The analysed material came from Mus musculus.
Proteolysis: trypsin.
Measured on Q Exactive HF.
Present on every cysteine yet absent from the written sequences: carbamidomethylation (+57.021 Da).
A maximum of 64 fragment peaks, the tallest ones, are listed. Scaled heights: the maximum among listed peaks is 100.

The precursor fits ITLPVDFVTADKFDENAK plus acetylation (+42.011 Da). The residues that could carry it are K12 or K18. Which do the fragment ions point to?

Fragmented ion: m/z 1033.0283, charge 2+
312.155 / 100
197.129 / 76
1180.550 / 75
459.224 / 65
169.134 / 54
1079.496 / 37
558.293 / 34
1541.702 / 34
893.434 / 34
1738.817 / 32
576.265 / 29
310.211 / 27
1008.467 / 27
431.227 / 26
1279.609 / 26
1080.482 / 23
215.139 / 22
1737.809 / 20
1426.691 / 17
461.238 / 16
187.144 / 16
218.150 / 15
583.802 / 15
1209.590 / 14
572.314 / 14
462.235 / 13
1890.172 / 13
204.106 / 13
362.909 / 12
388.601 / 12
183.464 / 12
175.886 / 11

With the modification at K12, the peptide reads ITLPVDFVTADK[+42.0106]FDENAK. Looking at y2 at 218.150, y4 at 461.238 and y5 at 576.265, the match is with K12, not with K18.

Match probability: 99%
Ions assigned:
187.144  a2
197.129  b2-H2O
215.139  b2
218.150  y2
310.211  b3-H2O
312.155  internal PVD
459.224  internal PVDF
461.238  y4
558.293  internal PVDFV
576.265  y5
893.434  y7
1008.467  y8
1079.496  y9
1180.550  y10
1279.609  y11
1426.691  y12
1541.702  y13
1737.809  y15
1738.817  y15 13C